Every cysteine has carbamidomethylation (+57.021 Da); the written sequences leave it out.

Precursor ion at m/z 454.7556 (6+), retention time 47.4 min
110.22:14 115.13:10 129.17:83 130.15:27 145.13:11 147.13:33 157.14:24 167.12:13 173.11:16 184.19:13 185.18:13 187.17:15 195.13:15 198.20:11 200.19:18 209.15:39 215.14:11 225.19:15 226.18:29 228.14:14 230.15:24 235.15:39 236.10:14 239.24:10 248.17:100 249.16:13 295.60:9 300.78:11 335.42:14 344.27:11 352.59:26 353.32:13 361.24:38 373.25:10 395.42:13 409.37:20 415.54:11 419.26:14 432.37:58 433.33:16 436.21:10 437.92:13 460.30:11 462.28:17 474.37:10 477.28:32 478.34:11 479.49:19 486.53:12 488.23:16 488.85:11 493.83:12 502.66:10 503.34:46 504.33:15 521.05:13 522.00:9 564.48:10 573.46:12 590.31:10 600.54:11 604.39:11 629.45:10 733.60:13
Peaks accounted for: 147.13 [y1 +K], 248.17 [y2 +T], 361.24 [y3 +I], 432.37 [y4 +A], 503.34 [y5 +A], 604.39 [y6 +T], 477.28 [b4], 239.24 [b4++], 590.31 [b5 +L], 409.37 [b7++ +NI], 437.92 [b8++ +G], 129.17 [y1-H2O], 344.27 [y3-NH3], 225.19 [b2-H2O], 226.18 [b2-NH3], 215.14 [a2], 110.22 [immonium H], 433.33 [y4 13C], 478.34 [b4 13C], 504.33 [y5 13C]
Best match: NKPHLNIGTIGHVDHGKTSLTAAITK
Confidence in the match: secure, 99%
PTMs: none
Mass error: +0.8 ppm
Share of listed intensity explained: 47%
Cleavages seen: 10 of 25

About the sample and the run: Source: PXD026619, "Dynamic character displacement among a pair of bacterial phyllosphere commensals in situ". Species in the dataset: Rhizobium sp. Leaf68 and Sphingomonas sp. Leaf257. The enzyme used for digestion was trypsin. The mass spectrometer used was Orbitrap Fusion, with HCD as the fragmentation method. Fragment m/z values are accurate only to about 0.5.